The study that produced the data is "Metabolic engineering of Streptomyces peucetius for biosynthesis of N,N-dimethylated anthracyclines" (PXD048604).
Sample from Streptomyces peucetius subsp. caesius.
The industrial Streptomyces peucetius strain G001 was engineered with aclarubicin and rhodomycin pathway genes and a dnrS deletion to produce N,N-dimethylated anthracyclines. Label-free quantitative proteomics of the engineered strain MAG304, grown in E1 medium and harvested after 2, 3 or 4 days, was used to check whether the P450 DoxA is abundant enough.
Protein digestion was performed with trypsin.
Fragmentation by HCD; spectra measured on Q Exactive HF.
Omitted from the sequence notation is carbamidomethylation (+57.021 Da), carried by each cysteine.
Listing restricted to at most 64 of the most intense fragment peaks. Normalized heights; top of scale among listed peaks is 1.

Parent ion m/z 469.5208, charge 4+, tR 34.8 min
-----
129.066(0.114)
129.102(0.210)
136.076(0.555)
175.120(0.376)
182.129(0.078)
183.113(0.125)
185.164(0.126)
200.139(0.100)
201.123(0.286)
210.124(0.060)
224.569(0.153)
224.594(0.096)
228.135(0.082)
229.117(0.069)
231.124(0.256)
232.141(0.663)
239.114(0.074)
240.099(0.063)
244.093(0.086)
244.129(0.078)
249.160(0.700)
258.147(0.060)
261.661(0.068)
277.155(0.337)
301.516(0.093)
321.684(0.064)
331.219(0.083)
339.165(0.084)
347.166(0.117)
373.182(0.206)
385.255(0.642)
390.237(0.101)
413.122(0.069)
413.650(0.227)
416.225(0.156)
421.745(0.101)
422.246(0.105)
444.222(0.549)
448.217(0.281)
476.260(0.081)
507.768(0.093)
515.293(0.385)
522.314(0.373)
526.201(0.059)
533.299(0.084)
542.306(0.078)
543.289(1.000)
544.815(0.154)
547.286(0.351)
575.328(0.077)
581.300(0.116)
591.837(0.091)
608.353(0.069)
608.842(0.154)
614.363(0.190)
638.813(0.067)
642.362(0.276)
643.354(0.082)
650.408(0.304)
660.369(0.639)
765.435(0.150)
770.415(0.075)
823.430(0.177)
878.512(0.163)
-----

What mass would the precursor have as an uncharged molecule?
1874.054 Da, the result of (m/z minus 1.00728) times 4.

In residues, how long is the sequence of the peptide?
Residues: 16.

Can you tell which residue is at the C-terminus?
Arginine, symbol R.

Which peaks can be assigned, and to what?
175.120 y1
261.661 y4 2+
321.684 b6 2+
373.182 b3
385.255 y3
416.225 a4
444.222 b4
515.293 a5
522.314 y4
543.289 b5
544.815 y9-NH3 2+
608.353 y10-H2O 2+
608.842 y10-NH3 2+
614.363 a6
642.362 b6
650.408 y5
765.435 y6
770.415 b7
878.512 y7

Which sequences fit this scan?
RSEAVVQQVLDKHPIR 0.99

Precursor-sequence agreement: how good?
The expected m/z is 469.5194, making the error +2.9 ppm.

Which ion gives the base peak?
The peak at m/z 543.289 is the ion b5, which here means the first 5 residues (RSEAV), charge 1+.

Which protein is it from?
3-hydroxybutyryl-CoA dehydrogenase (OGH68_06625, A0ABY6I5A2), residues 168 to 183.